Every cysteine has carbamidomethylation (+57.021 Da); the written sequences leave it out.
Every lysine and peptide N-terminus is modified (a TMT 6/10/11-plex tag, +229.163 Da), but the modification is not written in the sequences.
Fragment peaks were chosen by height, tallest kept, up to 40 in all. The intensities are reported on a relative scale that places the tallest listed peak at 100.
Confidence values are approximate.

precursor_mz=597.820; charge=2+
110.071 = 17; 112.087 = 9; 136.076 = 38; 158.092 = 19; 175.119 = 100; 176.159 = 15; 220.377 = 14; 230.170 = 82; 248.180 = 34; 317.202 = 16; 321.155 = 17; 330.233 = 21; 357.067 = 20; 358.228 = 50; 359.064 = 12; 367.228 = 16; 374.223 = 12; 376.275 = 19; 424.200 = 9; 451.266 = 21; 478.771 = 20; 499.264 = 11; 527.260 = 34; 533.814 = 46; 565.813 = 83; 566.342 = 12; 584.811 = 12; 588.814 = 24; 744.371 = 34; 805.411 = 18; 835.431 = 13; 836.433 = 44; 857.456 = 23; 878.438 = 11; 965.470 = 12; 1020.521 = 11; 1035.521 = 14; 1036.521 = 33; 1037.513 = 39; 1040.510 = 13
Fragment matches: y1+ (175.119), whole tag (230.170), imm. Y (136.076), b6+ (744.371), precursor-H2O++ (588.814), b7+ (857.456), y3+ (451.266), y1-NH3+ (158.092), y2-NH3+ (321.155), b1+ (317.202), b2+ (374.223), b8+ (1020.521), y8+ (878.438), imm. R-NH3 (112.087)
Candidates, best first:
- SGPGSELYR 0.98
Modifications: only the fixed ones | Molecular formula: C49[13C]4H84N13[15N]O17 | Calculated mass: 1193.6243 Da | Intensity explained: 40% | Bonds covered: 5 of 8 | From protein: Efflux RND transporter permease subunit (E8L03_08480, A0ABX6NFZ6) | Organism: Oceanidesulfovibrio marinus | Termini: one end was not made by the enzyme | Order taken from the database: P3-E6

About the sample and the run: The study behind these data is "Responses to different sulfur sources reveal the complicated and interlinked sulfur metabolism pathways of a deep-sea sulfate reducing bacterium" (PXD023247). Source organism: Oceanidesulfovibrio marinus. Recorded for this sample: run type: fraction series; strain: CS1; material: cells. Protease used: trypsin. Tandem mass spectra were obtained on Q Exactive Plus by means of HCD fragmentation.